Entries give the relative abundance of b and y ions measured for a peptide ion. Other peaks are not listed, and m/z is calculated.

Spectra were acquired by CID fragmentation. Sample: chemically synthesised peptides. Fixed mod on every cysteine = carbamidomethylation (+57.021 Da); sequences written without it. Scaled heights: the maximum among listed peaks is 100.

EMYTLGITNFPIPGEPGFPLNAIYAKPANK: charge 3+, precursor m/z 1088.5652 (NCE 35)
429.25	3	y4+
557.34	2	y5+
628.38	2	y6+
638.29	2	b5+
650.37	9	y12++
695.31	2	b6+
723.91	1	y13++
791.44	8	y7+
800.95	29	y15++
808.39	5	b7+
865.47	1	y16++
893.98	2	y17++
904.53	2	y8+
909.44	2	b8+
942.50	100	y18++
999.05	2	y19++
1023.48	2	b9+
1047.57	73	y20++
1121.11	24	y21++
1170.55	15	b10+
1178.13	18	y22++
1228.65	58	y23++
1299.74	4	y12+
1313.71	50	y25++
1380.69	20	b12+
1420.77	7	y27++
1502.30	2	y28++
1600.88	2	y15+
1663.80	6	b15+
1884.00	1	y18+
1964.95	2	b18+

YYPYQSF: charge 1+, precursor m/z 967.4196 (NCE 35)
381.18	3	y3+
587.25	2	b4+
641.29	100	y5+
715.31	14	b5+
802.34	15	b6+
804.36	1	y6+

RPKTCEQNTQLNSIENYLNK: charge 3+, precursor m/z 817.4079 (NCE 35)
254.16	13	b2+
261.16	7	y2+
326.18	2	y5++
374.24	10	y3+
382.26	4	b3+
390.70	2	y6++
447.24	1	y7++
450.72	5	b7++
483.30	3	b4+
490.76	3	y8++
507.74	11	b8++
537.30	12	y4+
547.78	2	y9++
558.27	11	b9++
604.32	17	y10++
622.30	44	b10++
643.33	4	b5+
651.35	32	y5+
668.35	5	y11++
678.84	71	b11++
718.87	9	y12++
735.86	65	b12++
772.38	19	b6+
775.89	4	y13++
779.38	34	b13++
780.39	79	y6+
835.92	25	b14++
839.92	3	y14++
893.47	37	y7+
900.44	39	b7+
904.44	1	y15++
957.46	26	b16++
980.50	59	y8+
984.46	1	y16++
1014.48	15	b8+
1034.98	2	y17++
1038.99	30	b17++
1094.55	100	y9+
1095.53	98	b18++
1099.03	14	y18++
1115.53	8	b9+
1152.56	33	b19++
1207.63	47	y10+
1243.58	7	b10+
1335.69	9	y11+
1356.67	3	b11+
1436.74	3	y12+
1550.78	2	y13+

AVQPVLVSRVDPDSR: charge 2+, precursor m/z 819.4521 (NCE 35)
262.15	25	y2+
474.23	40	y4+
475.79	5	b9++
525.33	3	b10++
670.37	2	y12++
688.33	3	y6+
734.40	1	y13++
783.93	3	y14++
1049.65	1	b10+
1164.67	100	b11+
1376.75	34	b13+

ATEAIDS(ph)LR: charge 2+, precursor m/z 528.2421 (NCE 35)
173.09	10	b2+
175.12	19	y1+
288.20	18	y2+
302.13	15	b3+
342.16	6	y5++
373.17	41	b4+
442.20	46	y7++
455.20	26	y3+
486.26	71	b5+
492.72	19	y8++
570.23	100	y4+
601.28	14	b6+
683.31	56	y5+
754.35	51	y6+
768.28	3	b7+
881.37	14	b8+
883.39	27	y7+

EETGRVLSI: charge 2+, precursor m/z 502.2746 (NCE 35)
219.13	67	y2+
259.09	6	b2+
294.20	8	y5++
332.22	10	y3+
336.67	15	b6++
360.14	4	b3+
373.23	10	y7++
393.21	100	b7++
417.16	6	b4+
431.29	12	y4+
436.73	21	b8++
437.75	4	y8++
573.26	4	b5+
587.39	8	y5+
644.41	15	y6+
672.33	21	b6+
745.46	17	y7+
785.42	27	b7+
872.45	4	b8+

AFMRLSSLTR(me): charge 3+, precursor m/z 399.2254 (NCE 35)
189.13	6	y1+
219.11	18	b2+
245.65	2	y4++
253.63	1	b4++
289.17	1	y5++
290.18	7	y2+
310.17	3	b5++
350.15	1	b3+
353.69	12	b6++
423.76	6	y7++
453.75	3	b8++
489.28	100	y8++
490.30	85	y4+
506.25	1	b4+
562.82	12	y9++
577.33	2	y5+
706.37	1	b6+
793.40	1	b7+